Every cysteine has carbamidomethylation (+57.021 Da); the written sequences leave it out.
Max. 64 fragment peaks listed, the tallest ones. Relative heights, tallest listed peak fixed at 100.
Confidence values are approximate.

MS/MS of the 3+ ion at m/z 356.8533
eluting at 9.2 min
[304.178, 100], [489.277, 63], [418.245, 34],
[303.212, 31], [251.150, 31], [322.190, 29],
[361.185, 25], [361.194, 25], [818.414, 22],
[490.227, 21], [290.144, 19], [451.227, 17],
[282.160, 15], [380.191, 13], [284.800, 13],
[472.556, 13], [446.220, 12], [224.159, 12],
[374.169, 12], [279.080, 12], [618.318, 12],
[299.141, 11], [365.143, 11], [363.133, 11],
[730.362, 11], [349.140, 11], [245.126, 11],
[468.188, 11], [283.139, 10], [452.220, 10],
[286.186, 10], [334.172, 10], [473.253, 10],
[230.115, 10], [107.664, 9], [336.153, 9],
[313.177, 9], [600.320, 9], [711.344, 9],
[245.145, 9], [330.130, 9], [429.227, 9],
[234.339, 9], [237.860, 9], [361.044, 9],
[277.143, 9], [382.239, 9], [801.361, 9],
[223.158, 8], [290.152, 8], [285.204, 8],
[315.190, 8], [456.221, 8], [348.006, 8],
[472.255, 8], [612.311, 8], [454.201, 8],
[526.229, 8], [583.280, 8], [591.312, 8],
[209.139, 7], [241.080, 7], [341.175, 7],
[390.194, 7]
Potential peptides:
- HIAEEADRK | secure
Modified residues: none; Elemental formula: C44H73N15O16; Theoretical neutral mass: 1067.5360 Da; Precursor error: +2.0 ppm; Explained intensity: 45%; Bonds covered: 6 of 8; Measured neutral mass: 1067.538 Da; Order not shown by the fragments: H1-I2, R8-K9
Matched peaks: 223.158 a2; 245.145 y4++; 251.150 b2; 285.204 y2-H2O; 286.186 y2-NH3; 303.212 y2; 304.178 b3-H2O; 322.190 b3; 330.130 AEE internal; 418.245 y3; 451.227 b4; 472.255 y4-NH3; 489.277 y4; 600.320 y5-H2O; 618.318 y5; 801.361 y7-NH3; 818.414 y7

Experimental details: Sample origin: Homo sapiens. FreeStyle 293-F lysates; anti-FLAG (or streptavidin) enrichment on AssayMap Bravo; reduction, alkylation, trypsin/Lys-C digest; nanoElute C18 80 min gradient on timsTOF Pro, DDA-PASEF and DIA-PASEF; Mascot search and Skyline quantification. Digestion was done with trypsin.